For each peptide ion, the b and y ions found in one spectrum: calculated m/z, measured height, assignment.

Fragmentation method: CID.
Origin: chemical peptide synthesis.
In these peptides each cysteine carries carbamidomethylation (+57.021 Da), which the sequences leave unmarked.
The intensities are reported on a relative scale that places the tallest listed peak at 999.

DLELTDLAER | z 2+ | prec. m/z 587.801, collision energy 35
175.119 <30> = y1
229.118 <280> = b2
304.162 <200> = y2
352.682 <20> = y6^2
358.161 <500> = b3
375.199 <280> = y3
409.224 <10> = y7^2
471.245 <430> = b4
473.746 <220> = y8^2
488.283 <130> = y4
530.288 <30> = y9^2
572.293 <310> = b5
603.310 <519> = y5
687.320 <70> = b6
704.357 <999> = y6
800.404 <170> = b7
817.441 <829> = y7
871.441 <180> = b8
946.484 <500> = y8
1000.483 <70> = b9

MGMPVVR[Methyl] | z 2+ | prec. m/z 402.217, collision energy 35
189.135 <160> = y1
242.666 <70> = y4^2
288.203 <10> = y2
320.110 <410> = b3
387.271 <20> = y3
417.162 <10> = b4
484.324 <999> = y4
516.231 <10> = b5
615.299 <90> = b6
672.386 <230> = y6

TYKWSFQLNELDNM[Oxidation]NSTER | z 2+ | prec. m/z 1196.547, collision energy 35
405.209 <40> = y3
492.241 <80> = y4
579.293 <280> = b4
606.284 <160> = y5
666.325 <120> = b5
753.320 <80> = y6
790.354 <120> = y13^2
813.393 <160> = b6
867.362 <999> = y7
941.452 <200> = b7
982.389 <440> = y8
1000.444 <80> = y16^2
1054.536 <280> = b8
1064.492 <679> = y17^2
1095.474 <440> = y9
1168.579 <200> = b9
1224.516 <240> = y10
1297.621 <160> = b10
1338.559 <599> = y11
1410.705 <160> = b11
1451.643 <400> = y12
1525.732 <759> = b12
1579.702 <240> = y13
1639.775 <40> = b13
1726.770 <160> = y14
1786.811 <40> = b14
1813.802 <320> = y15

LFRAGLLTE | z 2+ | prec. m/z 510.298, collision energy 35
148.060 <60> = y1
249.108 <470> = y2
261.160 <40> = b2
362.192 <110> = y3
380.222 <70> = y7^2
386.247 <40> = b7^2
417.261 <140> = b3
436.771 <400> = b8^2
453.756 <50> = y8^2
475.276 <60> = y4
488.298 <140> = b4
532.298 <30> = y5
545.319 <40> = b5
603.335 <100> = y6
658.404 <340> = b6
759.436 <270> = y7
771.488 <999> = b7
872.535 <460> = b8
906.504 <40> = y8

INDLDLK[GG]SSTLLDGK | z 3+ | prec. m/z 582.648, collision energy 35
204.134 <60> = y2
228.134 <70> = b2
319.161 <70> = y3
343.161 <90> = b3
367.208 <10> = y7^2
410.724 <80> = y8^2
432.245 <190> = y4
456.245 <40> = b4
463.751 <30> = b7^2
507.267 <30> = b8^2
531.793 <170> = y9^2
545.329 <170> = y5
550.783 <70> = b9^2
571.272 <999> = b5
588.335 <20> = y10^2
601.307 <20> = b10^2
646.377 <340> = y6
657.849 <50> = b11^2
684.356 <190> = b6
702.391 <180> = y12^2
714.391 <30> = b12^2
733.409 <140> = y7
759.904 <460> = y13^2
771.904 <180> = b13^2
800.415 <60> = b14^2
816.926 <470> = y14^2
820.441 <310> = y8
926.494 <40> = b7
1013.526 <10> = b8
1062.579 <10> = y9
1201.606 <10> = b10

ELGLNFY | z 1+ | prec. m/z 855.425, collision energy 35
300.155 <38> = b3
329.150 <51> = y2
413.239 <51> = b4
443.193 <141> = y3
527.282 <295> = b5
556.277 <90> = y4
613.298 <102> = y5
674.351 <999> = b6
726.382 <13> = y6

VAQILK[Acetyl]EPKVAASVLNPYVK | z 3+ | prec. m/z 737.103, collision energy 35
246.181 <27> = y2
299.171 <120> = b3
367.216 <13> = y6^2
409.245 <27> = y3
412.255 <107> = b4
412.747 <27> = b7^2
416.750 <53> = y7^2
460.266 <67> = y8^2
495.785 <40> = y9^2
506.297 <879> = y4
525.340 <293> = b5
574.856 <266> = b10^2
580.837 <27> = y11^2
610.374 <213> = b11^2
620.340 <879> = y5
644.885 <80> = y12^2
645.893 <240> = b12^2
689.409 <533> = b13^2
693.411 <293> = y13^2
695.445 <719> = b6
757.932 <213> = y14^2
795.485 <786> = b15^2
824.488 <200> = b7
832.493 <759> = y7
842.985 <679> = y15^2
852.506 <453> = b16^2
899.527 <693> = y16^2
901.033 <107> = b17^2
919.525 <493> = y8
921.540 <40> = b8
956.069 <559> = y17^2
982.564 <133> = b18^2
990.562 <280> = y9
1020.099 <240> = y18^2
1032.099 <999> = b19^2
1049.635 <40> = b9
1055.617 <67> = y19^2
1061.599 <147> = y10
1148.704 <53> = b10
1160.667 <27> = y11
1219.741 <40> = b11
1290.778 <40> = b12
1377.810 <40> = b13